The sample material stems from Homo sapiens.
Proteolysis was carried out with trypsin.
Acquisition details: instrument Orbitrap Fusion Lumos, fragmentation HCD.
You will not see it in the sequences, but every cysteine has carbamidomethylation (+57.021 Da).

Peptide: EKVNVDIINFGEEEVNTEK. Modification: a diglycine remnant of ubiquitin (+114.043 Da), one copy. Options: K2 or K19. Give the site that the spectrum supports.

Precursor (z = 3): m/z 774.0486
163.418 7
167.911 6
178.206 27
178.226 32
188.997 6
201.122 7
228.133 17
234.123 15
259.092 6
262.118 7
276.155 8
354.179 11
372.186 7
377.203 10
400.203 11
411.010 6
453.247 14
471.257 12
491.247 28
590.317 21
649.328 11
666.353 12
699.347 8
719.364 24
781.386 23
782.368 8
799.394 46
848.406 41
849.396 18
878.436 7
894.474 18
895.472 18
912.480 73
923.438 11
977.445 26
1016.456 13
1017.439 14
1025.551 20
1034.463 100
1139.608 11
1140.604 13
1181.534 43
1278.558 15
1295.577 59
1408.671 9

On the basis of b(6) at 799.394, b(7) at 912.480 and y(9) at 1034.463, the site that fits is K2, not K19. So it is K2: EK[GG]VNVDIINFGEEEVNTEK.

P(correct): 99%
Identified fragments: 276.155 y(2), 377.203 y(3), 491.247 y(4), 590.317 y(5), 719.364 y(6), 848.406 y(7), 977.445 y(8), 1034.463 y(9), 1181.534 y(10), 1295.577 y(11), 1408.671 y(12), 372.186 b(2), 471.257 b(3), 799.394 b(6), 400.203 b(6)²⁺, 912.480 b(7), 1025.551 b(8), 1139.608 b(9), 1016.456 y(9)-H2O, 1017.439 y(9)-NH3, 1278.558 y(11)-NH3, 354.179 b(2)-H2O, 453.247 b(3)-H2O, 666.353 b(5)-H2O, 781.386 b(6)-H2O, 782.368 b(6)-NH3, 894.474 b(7)-H2O, 228.133 int. IN, 234.123 int. NF-CO, 259.092 int. EE, 262.118 int. NF, 895.472 b(7)-H2O+i, 1140.604 b(9)+i